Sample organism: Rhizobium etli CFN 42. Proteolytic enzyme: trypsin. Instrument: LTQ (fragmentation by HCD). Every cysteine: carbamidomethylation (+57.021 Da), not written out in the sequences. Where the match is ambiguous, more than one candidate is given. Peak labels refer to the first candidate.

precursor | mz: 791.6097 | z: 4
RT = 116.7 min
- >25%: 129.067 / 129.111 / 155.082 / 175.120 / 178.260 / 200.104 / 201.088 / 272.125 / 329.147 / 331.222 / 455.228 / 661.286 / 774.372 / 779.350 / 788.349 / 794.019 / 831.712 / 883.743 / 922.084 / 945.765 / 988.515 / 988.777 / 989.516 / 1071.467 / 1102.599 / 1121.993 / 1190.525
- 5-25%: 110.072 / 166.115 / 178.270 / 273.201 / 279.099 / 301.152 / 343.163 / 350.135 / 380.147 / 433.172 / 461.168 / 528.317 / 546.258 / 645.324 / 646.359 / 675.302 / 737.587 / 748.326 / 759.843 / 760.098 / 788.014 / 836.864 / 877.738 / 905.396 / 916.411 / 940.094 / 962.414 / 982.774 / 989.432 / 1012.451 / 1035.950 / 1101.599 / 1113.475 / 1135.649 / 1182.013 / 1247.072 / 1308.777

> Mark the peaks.
  945.765 y_25+++
  1121.993 y_19++
  922.084 y_24+++
  883.743 y_23+++
  1190.525 y_20++
  201.088 int(AE)
  779.350 y_13++
  175.120 y_1
  794.019 y_20+++
  1071.467 y_18++
  200.104 b_3
  988.777 y_26+++
  831.712 y_21+++
  331.222 y_2
  129.067 b_2
  272.125 int(AAE)
  329.147 b_4
  836.864 y_14++
  962.414 y_16++
  1035.950 y_17++
  166.115 y_2++
  1012.451 y_27+++
  350.135 int(DFS)
  748.326 y_19+++
  1247.072 y_21++
  343.163 int(AAEA)
  110.072 immonium H
  1113.475 y_19-NH3++
  1182.013 y_20-NH3++
  905.396 y_15++
  301.152 a_4

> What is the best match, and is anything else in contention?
{"GAAEADGVIHTAFNHDFSNFAENCAADRR": "near certain"}

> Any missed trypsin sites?
Total missed: 1 (after R28).